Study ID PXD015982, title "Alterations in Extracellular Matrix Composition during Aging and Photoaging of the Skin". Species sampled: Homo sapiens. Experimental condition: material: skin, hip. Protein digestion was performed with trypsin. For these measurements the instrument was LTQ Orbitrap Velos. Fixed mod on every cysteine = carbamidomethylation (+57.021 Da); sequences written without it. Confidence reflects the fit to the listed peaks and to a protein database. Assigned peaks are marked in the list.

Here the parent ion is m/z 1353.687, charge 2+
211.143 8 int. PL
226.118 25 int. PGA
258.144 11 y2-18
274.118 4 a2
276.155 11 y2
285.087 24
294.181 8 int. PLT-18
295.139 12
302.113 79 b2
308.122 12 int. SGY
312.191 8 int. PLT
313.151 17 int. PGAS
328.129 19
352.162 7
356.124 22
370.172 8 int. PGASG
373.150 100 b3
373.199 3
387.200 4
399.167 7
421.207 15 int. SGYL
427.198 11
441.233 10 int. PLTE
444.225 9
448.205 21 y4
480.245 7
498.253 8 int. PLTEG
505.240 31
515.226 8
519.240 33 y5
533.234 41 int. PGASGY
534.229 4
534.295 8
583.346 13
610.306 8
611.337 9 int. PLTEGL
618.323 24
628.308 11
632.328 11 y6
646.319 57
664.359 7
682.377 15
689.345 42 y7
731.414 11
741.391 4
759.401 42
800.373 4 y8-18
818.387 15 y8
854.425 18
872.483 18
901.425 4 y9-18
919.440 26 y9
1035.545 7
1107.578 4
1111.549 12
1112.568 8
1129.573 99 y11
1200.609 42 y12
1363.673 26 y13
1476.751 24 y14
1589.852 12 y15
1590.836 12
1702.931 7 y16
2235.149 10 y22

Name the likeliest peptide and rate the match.
* WDAVPGASGYLILYAPLTEGLAGDEK (confident, 99%)